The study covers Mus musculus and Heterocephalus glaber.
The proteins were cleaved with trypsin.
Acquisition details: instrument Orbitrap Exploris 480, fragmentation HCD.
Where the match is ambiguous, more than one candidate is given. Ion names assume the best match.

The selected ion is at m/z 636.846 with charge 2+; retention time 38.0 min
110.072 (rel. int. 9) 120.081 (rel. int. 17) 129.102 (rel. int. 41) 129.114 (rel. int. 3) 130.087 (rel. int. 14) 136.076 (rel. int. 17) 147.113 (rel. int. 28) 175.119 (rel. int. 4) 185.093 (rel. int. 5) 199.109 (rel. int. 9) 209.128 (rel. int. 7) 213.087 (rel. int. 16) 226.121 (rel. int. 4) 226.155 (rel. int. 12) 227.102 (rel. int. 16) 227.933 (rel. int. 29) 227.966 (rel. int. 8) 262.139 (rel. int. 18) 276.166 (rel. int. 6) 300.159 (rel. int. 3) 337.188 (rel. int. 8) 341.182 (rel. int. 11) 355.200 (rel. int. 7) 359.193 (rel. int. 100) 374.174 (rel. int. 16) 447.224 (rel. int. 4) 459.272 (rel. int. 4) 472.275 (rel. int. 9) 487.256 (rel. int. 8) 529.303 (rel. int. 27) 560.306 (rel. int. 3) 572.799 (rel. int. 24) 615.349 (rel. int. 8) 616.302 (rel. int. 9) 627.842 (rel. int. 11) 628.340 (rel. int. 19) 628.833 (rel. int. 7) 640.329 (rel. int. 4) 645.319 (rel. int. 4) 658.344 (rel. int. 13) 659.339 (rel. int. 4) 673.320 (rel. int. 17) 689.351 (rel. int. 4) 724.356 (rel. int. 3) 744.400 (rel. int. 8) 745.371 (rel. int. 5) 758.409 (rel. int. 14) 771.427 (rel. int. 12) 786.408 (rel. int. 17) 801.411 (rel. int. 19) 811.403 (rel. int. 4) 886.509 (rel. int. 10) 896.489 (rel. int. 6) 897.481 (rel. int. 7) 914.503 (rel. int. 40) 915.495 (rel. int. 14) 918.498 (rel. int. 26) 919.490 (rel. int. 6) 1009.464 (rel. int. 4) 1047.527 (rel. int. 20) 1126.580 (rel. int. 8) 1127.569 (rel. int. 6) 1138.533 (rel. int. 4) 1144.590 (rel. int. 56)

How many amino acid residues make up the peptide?
Length: 11 residues.

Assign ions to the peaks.
147.113 y1 +K
262.139 y2 +D
359.193 y3 +P
472.275 y4 +L
529.303 y5 +G
658.344 y6 +E
771.427 y7 +L
918.498 y8 +F
1047.527 y9 +E
1144.590 y10 +P
572.799 y10++
226.155 b2 +KP
355.200 b3 +E
615.349 b5 +FL
744.400 b6 +E
801.411 b7 +G
914.503 b8 +L
1126.580 b10 +PD
129.102 y1-H2O
130.087 y1-NH3
341.182 y3-H2O
640.329 y6-H2O
1127.569 y10-NH3
209.128 b2-NH3
337.188 b3-H2O
896.489 b8-H2O
897.481 b8-NH3
886.509 a8
627.842 parent-H2O++
628.340 parent-NH3++
185.093 int. PD-CO
199.109 int. PE-CO
213.087 int. PD
227.102 int. PE
374.174 int. PEF
447.224 int. FLEG
487.256 int. PEFL
616.302 int. PEFLE
673.320 int. PEFLEG
120.081 imm F

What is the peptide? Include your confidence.
KPEFLEGLPDK
Probability correct: 99%
Alternative assignments: nothing close